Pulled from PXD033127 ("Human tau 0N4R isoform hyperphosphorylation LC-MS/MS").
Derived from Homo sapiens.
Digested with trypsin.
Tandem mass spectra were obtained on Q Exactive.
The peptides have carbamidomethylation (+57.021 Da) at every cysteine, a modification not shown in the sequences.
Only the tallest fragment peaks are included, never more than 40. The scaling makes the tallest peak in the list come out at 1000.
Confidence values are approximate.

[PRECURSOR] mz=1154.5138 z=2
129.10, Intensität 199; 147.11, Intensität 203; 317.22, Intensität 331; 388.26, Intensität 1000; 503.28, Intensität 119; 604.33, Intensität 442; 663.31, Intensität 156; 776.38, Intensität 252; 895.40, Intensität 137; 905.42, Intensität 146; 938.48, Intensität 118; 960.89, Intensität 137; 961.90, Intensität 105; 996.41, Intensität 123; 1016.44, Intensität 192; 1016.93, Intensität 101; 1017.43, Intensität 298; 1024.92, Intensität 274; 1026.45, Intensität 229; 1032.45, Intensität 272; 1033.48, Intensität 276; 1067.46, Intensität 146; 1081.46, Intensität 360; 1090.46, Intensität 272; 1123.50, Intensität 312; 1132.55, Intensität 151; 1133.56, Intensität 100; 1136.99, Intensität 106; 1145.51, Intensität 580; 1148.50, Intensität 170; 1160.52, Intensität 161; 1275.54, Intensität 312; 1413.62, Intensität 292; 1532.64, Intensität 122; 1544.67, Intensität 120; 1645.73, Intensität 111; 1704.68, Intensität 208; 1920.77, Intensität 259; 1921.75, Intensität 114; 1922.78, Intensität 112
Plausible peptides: none found